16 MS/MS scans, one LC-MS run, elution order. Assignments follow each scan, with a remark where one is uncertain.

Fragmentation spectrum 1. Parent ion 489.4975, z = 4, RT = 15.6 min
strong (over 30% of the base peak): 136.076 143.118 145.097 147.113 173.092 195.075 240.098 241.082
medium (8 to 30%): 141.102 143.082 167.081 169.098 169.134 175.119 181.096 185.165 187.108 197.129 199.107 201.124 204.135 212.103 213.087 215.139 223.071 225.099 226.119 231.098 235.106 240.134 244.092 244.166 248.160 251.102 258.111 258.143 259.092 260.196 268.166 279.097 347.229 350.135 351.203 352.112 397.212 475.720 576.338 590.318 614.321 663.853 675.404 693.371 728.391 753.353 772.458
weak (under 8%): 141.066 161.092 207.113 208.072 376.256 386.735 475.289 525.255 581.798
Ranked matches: {"EQEEIVTKE[Methyl]QHDQSLK": "low", "EQEEIVTK[Methyl]EQHDQSLK": "very low"}
Peak annotations (best match): 147.113 y1, 260.196 y2, 347.229 y3, 475.289 y4, 590.318 y5, 614.321 y10²⁺, 663.853 y11²⁺, 258.111 b2, 240.098 b2-H2O, 241.082 b2-NH3

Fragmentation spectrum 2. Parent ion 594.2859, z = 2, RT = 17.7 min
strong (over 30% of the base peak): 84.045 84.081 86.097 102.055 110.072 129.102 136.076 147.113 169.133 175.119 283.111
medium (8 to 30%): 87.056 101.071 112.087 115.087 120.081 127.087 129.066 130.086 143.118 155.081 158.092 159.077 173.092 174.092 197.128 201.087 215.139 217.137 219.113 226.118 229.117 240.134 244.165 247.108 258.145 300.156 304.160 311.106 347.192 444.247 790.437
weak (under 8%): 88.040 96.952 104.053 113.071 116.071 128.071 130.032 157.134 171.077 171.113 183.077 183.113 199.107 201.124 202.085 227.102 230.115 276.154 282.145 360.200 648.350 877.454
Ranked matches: no reliable match

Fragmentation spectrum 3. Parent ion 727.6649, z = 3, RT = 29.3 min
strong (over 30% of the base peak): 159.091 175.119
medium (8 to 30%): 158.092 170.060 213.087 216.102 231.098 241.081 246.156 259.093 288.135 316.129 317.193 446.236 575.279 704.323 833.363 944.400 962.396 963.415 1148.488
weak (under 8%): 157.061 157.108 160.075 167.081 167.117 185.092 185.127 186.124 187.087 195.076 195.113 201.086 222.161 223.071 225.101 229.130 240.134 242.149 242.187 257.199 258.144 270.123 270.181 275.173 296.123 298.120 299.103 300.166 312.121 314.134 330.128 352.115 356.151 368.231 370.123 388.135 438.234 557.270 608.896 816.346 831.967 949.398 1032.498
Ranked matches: {"KKETTEWEWEEEEEAAR picked at isotope +1": "high"}
Share of listed intensity explained: 69% | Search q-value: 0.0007
Peak annotations: 175.119 y1, 246.156 y2, 317.193 y3, 446.236 y4, 575.279 y5, 704.323 y6, 833.363 y7, 1148.488 y9, 257.199 b2, 1032.498 b8, 157.108 y1-H2O, 158.092 y1-NH3, 229.130 y2-NH3, 300.166 y3-NH3, 557.270 y5-H2O, 944.400 y8-H2O, 368.231 b3-H2O, 201.086 internal-EA, 213.087 internal-ET-H2O, 231.098 internal-ET, 240.134 internal-KE-H2O, 241.081 internal-EE-H2O, 258.144 internal-KE, 259.093 internal-EE, 288.135 internal-EW-CO, 298.120 internal-EW-H2O, 312.121 internal-EEA-H2O, 316.129 internal-EW, 330.128 internal-EEA, 370.123 internal-EEE-H2O, 388.135 internal-EEE, 159.091 imm. W

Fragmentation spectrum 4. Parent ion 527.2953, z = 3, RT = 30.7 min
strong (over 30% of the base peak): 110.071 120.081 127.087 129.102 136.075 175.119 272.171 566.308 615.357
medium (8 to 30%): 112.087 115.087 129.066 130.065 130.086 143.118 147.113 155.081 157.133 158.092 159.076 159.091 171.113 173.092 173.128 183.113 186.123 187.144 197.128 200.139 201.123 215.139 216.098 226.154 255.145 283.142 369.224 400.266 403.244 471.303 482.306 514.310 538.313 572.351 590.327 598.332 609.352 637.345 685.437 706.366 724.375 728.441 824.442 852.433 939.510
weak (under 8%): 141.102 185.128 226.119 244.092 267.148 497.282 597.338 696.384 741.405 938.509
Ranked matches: {"RVFYASQLTAK[Carbamyl]PR": "low", "RVFYASQITAK[Carbamyl]PR": "low"}
Peak annotations (best match): 175.119 y1, 272.171 y2, 514.310 y4, 615.357 y5, 728.441 y6, 403.244 b3, 566.308 b4, 637.345 b5, 724.375 b6, 852.433 b7, 158.092 y1-NH3, 255.145 y2-NH3, 497.282 y4-NH3, 598.332 y5-NH3, 120.081 b2-NH3²⁺, 706.366 b6-H2O, 538.313 a4, 609.352 a5, 696.384 a6, 824.442 a7, 155.081 internal-TA-H2O, 159.076 internal-AS, 173.092 internal-TA, 187.144 internal-LT-CO, 197.128 internal-LT-H2O, 215.139 internal-LT, 216.098 internal-SQ, 112.087 imm. R-NH3, 136.075 imm. Y

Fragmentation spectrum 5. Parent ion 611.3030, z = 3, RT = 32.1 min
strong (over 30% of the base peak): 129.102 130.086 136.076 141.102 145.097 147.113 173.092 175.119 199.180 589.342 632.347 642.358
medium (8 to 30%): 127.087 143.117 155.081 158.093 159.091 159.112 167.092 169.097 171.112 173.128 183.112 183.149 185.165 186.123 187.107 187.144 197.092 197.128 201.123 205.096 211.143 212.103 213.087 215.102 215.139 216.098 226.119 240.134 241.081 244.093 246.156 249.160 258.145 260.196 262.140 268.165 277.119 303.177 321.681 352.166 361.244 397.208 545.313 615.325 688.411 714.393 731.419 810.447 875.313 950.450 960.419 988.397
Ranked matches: {"SEGHEDYGLLVSQK[Carbamyl]AR": "fairly high"}
Share of listed intensity explained: 28% | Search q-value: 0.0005
Peak annotations: 175.119 y1, 246.156 y2, 545.313 y4, 632.347 y5, 731.419 y6, 589.342 y10²⁺, 875.313 b8, 988.397 b9, 158.093 y1-NH3, 615.325 y5-NH3, 714.393 y6-NH3, 136.076 imm. Y

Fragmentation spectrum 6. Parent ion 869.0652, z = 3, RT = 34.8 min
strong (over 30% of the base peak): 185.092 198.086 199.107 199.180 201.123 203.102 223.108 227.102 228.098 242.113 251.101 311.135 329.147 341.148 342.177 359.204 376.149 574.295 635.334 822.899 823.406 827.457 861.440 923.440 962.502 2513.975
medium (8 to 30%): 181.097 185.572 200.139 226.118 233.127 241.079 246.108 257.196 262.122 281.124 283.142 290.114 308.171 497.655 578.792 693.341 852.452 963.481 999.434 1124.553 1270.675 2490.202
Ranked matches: {"TTGSYSYGGSPYDIH[Carbamidomethyl]TSSLSQPSR": "low"}
Peak annotations: 359.204 y3, 574.295 y5, 861.440 y8, 962.502 y9, 578.792 y10²⁺, 635.334 y11²⁺, 822.899 y14²⁺, 923.440 y17²⁺, 203.102 b2, 342.177 y3-NH3, 185.092 b2-H2O, 242.113 b3-H2O, 329.147 b4-H2O, 228.098 internal-TGS-H2O, 246.108 internal-TGS, 376.149 internal-PYD, 823.406 y14²⁺ iso1

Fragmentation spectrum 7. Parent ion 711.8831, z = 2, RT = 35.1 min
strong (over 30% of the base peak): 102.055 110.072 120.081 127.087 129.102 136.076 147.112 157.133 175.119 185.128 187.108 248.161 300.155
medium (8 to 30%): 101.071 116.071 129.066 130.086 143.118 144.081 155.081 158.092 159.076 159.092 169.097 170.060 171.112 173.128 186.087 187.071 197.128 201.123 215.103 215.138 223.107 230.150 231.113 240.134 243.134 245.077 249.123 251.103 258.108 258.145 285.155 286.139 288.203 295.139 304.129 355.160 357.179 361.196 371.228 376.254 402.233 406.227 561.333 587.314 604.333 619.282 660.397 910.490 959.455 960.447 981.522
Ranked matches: unassigned

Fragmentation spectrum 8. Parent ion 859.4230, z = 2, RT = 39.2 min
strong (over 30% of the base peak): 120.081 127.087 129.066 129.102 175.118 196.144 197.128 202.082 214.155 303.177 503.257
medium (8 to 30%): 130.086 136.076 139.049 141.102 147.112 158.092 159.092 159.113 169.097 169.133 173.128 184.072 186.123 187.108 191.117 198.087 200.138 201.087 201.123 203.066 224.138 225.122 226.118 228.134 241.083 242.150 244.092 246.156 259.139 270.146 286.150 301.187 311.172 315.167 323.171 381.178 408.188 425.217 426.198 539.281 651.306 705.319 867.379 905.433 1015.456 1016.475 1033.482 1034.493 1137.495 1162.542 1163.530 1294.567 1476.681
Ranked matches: {"QISNLQ[Deamidated]QSISDAEQR": "fairly high"}
Share of listed intensity explained: 39%
Peak annotations: 175.118 y1, 303.177 y2, 503.257 y4, 705.319 y6, 905.433 y8, 1033.482 y9, 1162.542 y10, 1476.681 y13, 242.150 b2, 158.092 y1-NH3, 286.150 y2-NH3, 1016.475 y9-NH3, 224.138 b2-H2O, 225.122 b2-NH3, 311.172 b3-H2O, 425.217 b4-H2O, 426.198 b4-NH3, 539.281 b5-NH3, 214.155 a2, 301.187 a3, 315.167 internal-ISN, 1034.493 y9 iso1

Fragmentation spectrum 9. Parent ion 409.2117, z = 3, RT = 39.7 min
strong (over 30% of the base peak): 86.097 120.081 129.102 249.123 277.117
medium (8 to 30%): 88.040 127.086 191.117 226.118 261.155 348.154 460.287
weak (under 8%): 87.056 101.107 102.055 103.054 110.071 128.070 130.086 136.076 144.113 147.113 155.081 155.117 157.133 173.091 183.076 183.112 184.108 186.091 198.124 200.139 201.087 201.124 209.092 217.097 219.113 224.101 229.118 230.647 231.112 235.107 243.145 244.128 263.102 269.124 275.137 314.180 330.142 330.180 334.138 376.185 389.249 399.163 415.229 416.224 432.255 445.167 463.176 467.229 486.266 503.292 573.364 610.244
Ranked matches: {"FEAFDLAK[Carbamyl]NK": "fairly high"}
Share of listed intensity explained: 80% | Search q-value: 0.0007
Peak annotations: 147.113 y1, 261.155 y2, 432.255 y3, 503.292 y4, 277.117 b2, 348.154 b3, 610.244 b5, 129.102 y1-H2O, 130.086 y1-NH3, 243.145 y2-H2O, 244.128 y2-NH3, 415.229 y3-NH3, 486.266 y4-NH3, 330.142 b3-H2O, 249.123 a2, 173.091 internal-EA-CO, 183.076 internal-EA-H2O, 191.117 internal-AF-CO, 201.087 internal-EA, 201.124 internal-DL-CO, 219.113 internal-AF, 229.118 internal-DL, 235.107 internal-FD-CO, 263.102 internal-FD, 334.138 internal-AFD, 376.185 internal-FDL, 86.097 imm. L/I, 87.056 imm. N, 88.040 imm. D, 101.107 imm. K, 102.055 imm. E, 120.081 imm. F

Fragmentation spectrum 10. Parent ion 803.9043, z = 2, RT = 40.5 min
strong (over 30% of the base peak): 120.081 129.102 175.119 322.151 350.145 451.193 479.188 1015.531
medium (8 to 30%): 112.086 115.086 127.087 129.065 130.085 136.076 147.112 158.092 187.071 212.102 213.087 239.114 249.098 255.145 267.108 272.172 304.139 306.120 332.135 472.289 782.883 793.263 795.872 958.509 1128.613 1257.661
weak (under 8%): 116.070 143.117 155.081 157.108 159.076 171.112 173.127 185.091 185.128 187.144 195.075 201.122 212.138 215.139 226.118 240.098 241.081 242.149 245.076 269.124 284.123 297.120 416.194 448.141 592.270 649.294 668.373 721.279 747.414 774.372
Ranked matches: {"ET[Dehydrated]HELGPNFQSLPR": "medium", "E[Dehydrated]THELGPNFQSLPR": "very low"}
Peak annotations (best match): 175.119 y1, 272.172 y2, 472.289 y4, 747.414 y6, 958.509 y8, 1015.531 y9, 1128.613 y10, 1257.661 y11, 213.087 b2, 350.145 b3, 479.188 b4, 592.270 b5, 649.294 b6, 157.108 y1-H2O, 158.092 y1-NH3, 255.145 y2-NH3, 195.075 b2-H2O, 332.135 b3-H2O, 185.091 a2, 322.151 a3, 451.193 a4, 127.087 internal-GP-CO, 143.117 internal-LG-CO, 155.081 internal-GP, 171.112 internal-LG, 173.127 internal-SL-CO, 201.122 internal-SL, 212.102 internal-PN, 239.114 internal-HE-CO, 249.098 internal-HE-H2O, 267.108 internal-HE, 269.124 internal-GPN, 416.194 internal-GPNF, 112.086 imm. R-NH3, 120.081 imm. F

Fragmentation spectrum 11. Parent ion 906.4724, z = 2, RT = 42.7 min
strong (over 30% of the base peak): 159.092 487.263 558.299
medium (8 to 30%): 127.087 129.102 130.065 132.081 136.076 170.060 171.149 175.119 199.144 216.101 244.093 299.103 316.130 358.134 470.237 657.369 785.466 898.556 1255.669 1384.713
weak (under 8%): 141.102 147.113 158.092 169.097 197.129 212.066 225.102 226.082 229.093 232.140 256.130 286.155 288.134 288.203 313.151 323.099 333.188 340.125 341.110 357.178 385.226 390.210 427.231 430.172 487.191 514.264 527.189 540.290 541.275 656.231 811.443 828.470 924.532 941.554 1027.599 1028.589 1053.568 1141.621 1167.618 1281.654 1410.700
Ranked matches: no peptide assigned

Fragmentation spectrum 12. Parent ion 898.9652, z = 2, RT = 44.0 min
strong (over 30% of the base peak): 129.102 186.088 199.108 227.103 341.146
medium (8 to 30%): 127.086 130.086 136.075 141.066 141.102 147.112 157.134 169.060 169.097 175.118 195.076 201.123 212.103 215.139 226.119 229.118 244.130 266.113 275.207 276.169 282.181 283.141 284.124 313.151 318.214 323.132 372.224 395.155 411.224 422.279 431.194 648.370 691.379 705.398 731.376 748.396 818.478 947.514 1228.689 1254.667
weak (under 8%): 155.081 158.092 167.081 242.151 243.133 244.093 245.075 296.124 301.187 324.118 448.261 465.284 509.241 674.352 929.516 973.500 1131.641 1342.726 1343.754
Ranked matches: unknown

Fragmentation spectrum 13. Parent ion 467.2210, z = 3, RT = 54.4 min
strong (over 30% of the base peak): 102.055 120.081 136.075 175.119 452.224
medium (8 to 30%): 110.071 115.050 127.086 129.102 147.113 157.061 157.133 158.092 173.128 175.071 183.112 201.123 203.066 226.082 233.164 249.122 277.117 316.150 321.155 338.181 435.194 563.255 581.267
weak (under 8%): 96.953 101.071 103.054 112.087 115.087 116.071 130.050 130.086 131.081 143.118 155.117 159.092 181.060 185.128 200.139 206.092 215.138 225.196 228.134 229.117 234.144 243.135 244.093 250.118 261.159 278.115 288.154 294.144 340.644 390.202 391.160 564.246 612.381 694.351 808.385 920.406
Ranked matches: {"SDLFENLQ[Deamidated]NYR": "high"}
Share of listed intensity explained: 72% | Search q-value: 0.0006
Peak annotations: 175.119 y1, 338.181 y2, 452.224 y3, 581.267 y4, 694.351 y5, 203.066 b2, 316.150 b3, 158.092 y1-NH3, 321.155 y2-NH3, 435.194 y3-NH3, 563.255 y4-H2O, 564.246 y4-NH3, 920.406 y7-NH3, 175.071 a2, 288.154 a3, 200.139 internal-NL-CO, 201.123 internal-DL-CO, 215.138 internal-LQ[Deamidated]-CO, 226.082 internal-EN-H2O, 228.134 internal-NL, 229.117 internal-DL, 233.164 internal-LF-CO, 243.135 internal-LQ[Deamidated], 244.093 internal-EN, 249.122 internal-FE-CO, 250.118 internal-NY-CO, 261.159 internal-LF, 277.117 internal-FE, 278.115 internal-NY, 390.202 internal-LFE, 391.160 internal-FEN, 102.055 imm. E, 112.087 imm. R-NH3, 120.081 imm. F, 136.075 imm. Y

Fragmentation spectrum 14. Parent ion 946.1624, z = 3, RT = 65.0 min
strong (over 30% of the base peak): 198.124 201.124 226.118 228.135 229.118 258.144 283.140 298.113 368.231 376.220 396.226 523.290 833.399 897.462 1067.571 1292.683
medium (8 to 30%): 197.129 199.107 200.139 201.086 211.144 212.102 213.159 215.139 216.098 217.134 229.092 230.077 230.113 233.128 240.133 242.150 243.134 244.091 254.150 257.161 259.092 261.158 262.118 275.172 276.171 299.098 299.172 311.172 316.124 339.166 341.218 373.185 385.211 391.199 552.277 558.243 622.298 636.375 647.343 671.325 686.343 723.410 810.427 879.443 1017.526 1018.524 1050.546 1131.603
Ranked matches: {"FKDLEEAIALNNSVPQGLSSSIFTQK": "high"}
Share of listed intensity explained: 48% | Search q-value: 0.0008
Peak annotations: 275.172 y2, 376.220 y3, 523.290 y4, 636.375 y5, 723.410 y6, 810.427 y7, 897.462 y8, 1067.571 y10, 1292.683 y12, 276.171 b2, 391.199 b3, 833.399 b7, 1017.526 b9, 257.161 y2-H2O, 258.144 y2-NH3, 879.443 y8-H2O, 1050.546 y10-NH3, 373.185 b3-H2O, 671.325 b12-NH3²⁺, 283.140 internal-PQG, 298.113 internal-NNS-H2O, 299.172 internal-ALN, 316.124 internal-NNS, 385.211 internal-EAIA, 396.226 internal-PQGL, 1018.524 b9 iso1

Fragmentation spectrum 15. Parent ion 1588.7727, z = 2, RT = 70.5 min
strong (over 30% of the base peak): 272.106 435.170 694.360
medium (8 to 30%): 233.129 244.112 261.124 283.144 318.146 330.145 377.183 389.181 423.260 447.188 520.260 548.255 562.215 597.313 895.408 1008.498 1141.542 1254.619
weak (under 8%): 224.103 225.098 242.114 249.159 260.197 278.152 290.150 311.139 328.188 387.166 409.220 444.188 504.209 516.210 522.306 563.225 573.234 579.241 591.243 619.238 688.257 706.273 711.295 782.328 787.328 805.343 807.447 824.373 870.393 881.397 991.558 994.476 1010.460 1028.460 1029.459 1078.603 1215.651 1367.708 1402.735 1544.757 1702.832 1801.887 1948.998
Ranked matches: {"YFSGPYGDDVIFIANDWHTALLPC[Carbamidomethyl]YLK picked at isotope +1": "very low", "YFSGPYGEDVIFVAN[Deamidated]DWHTALIPC[Carbamidomethyl]YLK": "very low", "YFSGPYGEDVIFVANDWHTALIPC[Carbamidomethyl]YLK picked at isotope +1": "very low"}
Peak annotations (best match): 260.197 y2, 423.260 y3, 1078.603 y9, 1215.651 y10, 311.139 b2, 283.144 a2

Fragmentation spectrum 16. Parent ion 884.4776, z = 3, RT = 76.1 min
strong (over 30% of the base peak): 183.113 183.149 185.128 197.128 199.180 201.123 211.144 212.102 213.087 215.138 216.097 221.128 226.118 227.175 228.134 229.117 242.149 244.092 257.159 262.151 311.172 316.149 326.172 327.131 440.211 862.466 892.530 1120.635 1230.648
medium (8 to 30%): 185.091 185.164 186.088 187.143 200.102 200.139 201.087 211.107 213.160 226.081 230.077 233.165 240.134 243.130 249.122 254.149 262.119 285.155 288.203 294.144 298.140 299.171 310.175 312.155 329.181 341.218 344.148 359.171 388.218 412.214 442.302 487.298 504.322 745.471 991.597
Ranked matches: {"LPPPVLQFVEVTFGYTPDNLIYK picked at isotope +1": "fairly high"}
Share of listed intensity explained: 14% | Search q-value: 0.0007
Peak annotations: 310.175 y2, 862.466 y7, 211.144 b2, 504.322 b5, 892.530 b8, 991.597 b9, 1120.635 b10, 183.149 a2

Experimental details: The protease used was trypsin. Fragmentation by HCD.